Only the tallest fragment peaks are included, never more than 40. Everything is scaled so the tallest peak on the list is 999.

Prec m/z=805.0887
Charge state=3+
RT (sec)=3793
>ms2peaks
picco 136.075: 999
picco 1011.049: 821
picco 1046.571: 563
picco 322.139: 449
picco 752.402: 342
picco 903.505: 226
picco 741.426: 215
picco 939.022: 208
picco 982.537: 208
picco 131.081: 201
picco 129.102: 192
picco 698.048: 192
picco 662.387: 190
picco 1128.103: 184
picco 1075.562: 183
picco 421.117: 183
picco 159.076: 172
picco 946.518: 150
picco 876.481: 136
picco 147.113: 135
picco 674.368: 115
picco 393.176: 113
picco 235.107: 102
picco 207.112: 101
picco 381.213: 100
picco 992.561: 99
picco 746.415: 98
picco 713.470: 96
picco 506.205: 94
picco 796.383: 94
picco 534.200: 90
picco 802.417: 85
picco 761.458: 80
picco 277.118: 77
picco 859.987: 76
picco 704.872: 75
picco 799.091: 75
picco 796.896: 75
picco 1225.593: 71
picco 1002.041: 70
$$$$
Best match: SAYAGSASSVKGETLKDVPAISFK - 99%
PTMs: none | Elemental formula: C107H173N27O36 | Theoretical neutral mass: 2412.2537 Da | Mass error: -3.9 ppm | Share of listed intensity explained: 77%
Peak labels:
- 129.102: y1-H2O+
- 131.081: a2+
- 136.075: immonium Y
- 147.113: y1+
- 159.076: b2+
- 207.112: internal AY-CO
- 235.107: internal AY
- 322.139: b3+
- 381.213: y3+
- 393.176: b4+
- 662.387: y6+
- 698.048: y21+++
- 752.402: y22+++
- 761.458: y7+
- 799.091: prec-H2O+++
- 859.987: y16++
- 876.481: y8+
- 903.505: y17++
- 939.022: y18++
- 982.537: y19++
- 1002.041: y20-H2O++
- 1011.049: y20++
- 1046.571: y21++
- 1128.103: y22++

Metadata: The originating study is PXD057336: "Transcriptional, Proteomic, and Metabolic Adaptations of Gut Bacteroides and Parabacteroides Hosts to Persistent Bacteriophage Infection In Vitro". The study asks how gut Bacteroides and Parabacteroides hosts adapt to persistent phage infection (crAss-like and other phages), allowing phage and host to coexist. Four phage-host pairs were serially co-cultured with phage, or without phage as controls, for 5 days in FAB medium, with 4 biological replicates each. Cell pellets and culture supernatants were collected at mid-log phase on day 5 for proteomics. The protease here was trypsin. Instrument and fragmentation method: Orbitrap Exploris 480, HCD.